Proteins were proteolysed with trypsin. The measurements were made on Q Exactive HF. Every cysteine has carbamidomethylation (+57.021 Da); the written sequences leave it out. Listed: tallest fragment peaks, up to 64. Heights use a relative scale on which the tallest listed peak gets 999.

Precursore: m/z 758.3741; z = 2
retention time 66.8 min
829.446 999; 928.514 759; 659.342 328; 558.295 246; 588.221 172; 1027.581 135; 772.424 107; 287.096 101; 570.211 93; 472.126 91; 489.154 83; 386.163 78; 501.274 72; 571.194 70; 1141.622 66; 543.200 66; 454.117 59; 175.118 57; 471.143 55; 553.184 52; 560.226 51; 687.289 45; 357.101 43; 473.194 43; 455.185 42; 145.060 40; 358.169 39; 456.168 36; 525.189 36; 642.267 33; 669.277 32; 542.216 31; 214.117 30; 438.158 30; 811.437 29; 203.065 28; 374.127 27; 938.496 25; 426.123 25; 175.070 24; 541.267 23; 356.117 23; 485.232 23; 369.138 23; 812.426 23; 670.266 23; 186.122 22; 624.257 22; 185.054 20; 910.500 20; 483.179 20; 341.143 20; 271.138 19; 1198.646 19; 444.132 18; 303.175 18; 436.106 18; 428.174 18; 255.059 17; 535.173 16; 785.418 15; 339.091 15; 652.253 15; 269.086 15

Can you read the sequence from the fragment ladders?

A neutral mass of 1514.734 Da follows from the precursor at m/z 758.3741 with charge 2+.

y series, reading in from the C-terminus, initial value water plus a proton (19.018):
y1 175.118: +156.100 = R
y2 303.175: +128.057 = Q
y4 501.274: +198.099 = a gap, perhaps P + T
y5 558.295: +57.021 = G
y6 659.342: +101.047 = T
y7 772.424: +113.082 = L/I
y8 829.446: +57.022 = G
y9 928.514: +99.068 = V
y10 1027.581: +99.067 = V
y11 1141.622: +114.041 = N
y12 1198.646: +57.024 = G
The last y ion falls 317.09 short of MH+, which corresponds to a gap, not read here

From a start of one proton (1.007), the b ions read from the N-terminal end:
b2 203.065: +202.058 = a gap, perhaps A + M, or D + S
b? 489.154: +286.089 = a gap, not read here
b? 588.221: +99.067 = V
b? 687.289: +99.068 = V

The complement of y 1198.646 lies 115.04 from b 203.065: tentatively D

Result: {202.058}{115.04}GNVVGLTG{198.099}QR, incomplete where a mass is shown. Leu and Ile weigh the same, so both are written L.

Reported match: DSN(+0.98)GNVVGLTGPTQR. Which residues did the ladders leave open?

The gap of 202.058 is DS, calculated 202.059.
The gap of 115.04 is N(+0.98), calculated 115.027.
The gap of 198.099 is PT, calculated 198.100.
Whole peptide: calculated 1514.732 Da, measured 1514.734.

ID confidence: 0.98
Peak assignments: 175.118 (y1) | 303.175 (y2) | 501.274 (y4) | 558.295 (y5) | 659.342 (y6) | 772.424 (y7) | 829.446 (y8) | 928.514 (y9) | 1027.581 (y10) | 1141.622 (y11) | 1198.646 (y12) | 203.065 (b2) | 489.154 (b5) | 588.221 (b6) | 687.289 (b7) | 541.267 (y5-NH3) | 811.437 (y8-H2O) | 812.426 (y8-NH3) | 910.500 (y9-H2O) | 185.054 (b2-H2O) | 357.101 (b4-H2O) | 471.143 (b5-H2O) | 472.126 (b5-NH3) | 570.211 (b6-H2O) | 571.194 (b6-NH3) | 669.277 (b7-H2O) | 670.266 (b7-NH3) | 175.070 (a2) | 560.226 (a6) | 186.122 (internal-NV-CO) | 214.117 (internal-NV) | 271.138 (internal-GNV) | 287.096 (internal-N(+0.98)GN) | 374.127 (internal-SN(+0.98)GN) | 386.163 (internal-N(+0.98)GNV)